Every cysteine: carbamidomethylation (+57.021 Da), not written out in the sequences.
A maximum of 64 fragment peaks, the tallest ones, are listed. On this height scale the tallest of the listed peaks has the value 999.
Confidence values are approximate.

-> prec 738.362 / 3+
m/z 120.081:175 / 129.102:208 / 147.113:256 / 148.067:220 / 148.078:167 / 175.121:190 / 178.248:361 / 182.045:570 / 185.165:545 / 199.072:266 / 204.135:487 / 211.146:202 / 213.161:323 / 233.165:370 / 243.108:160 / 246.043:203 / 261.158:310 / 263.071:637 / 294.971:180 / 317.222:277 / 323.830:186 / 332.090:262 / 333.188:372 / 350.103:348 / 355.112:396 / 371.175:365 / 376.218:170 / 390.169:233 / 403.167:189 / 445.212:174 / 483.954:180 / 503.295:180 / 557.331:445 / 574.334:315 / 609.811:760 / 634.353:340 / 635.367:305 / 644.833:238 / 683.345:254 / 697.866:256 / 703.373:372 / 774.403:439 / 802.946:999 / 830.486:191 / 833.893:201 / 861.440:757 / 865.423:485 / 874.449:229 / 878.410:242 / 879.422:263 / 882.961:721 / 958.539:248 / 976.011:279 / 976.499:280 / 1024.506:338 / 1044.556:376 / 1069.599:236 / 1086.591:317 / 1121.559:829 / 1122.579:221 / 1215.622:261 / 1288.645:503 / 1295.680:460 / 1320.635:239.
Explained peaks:
- 147.113: y1 +K
- 204.135: y2 +G
- 317.222: y3 +I
- 1295.680: y14
- 802.946: y17++ +PLV
- 882.961: y18++ +C
- 976.011: y20++ +SV
- 263.071: b2 +DM[+15.9949]
- 350.103: b3 +S
- 129.102: y1-H2O
- 874.449: y18-NH3++
- 199.072: b2-CH4SO
- 332.090: b3-H2O
- 371.175: CPL internal
Proposed peptide: DM[+15.9949]SVCPLVGGHEGAGSVVQIGK, 0.90
Chemical formula: C92H153N27O32S2; Bonds covered: 8 of 21; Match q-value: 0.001; Protein's organism: Caenorhabditis elegans; Observed mass: 2212.064 Da

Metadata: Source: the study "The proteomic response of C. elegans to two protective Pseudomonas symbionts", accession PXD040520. Sample from Caenorhabditis elegans. Recorded for this sample: material: whole body; genotype: wild type; treatment: Escherichia coli OP50 (control); time: 12 h post L4 (young adult); medium: peptone-free medium plates. The proteins were cleaved with trypsin. The instrument in this experiment was Orbitrap Fusion Lumos; ions were fragmented by HCD.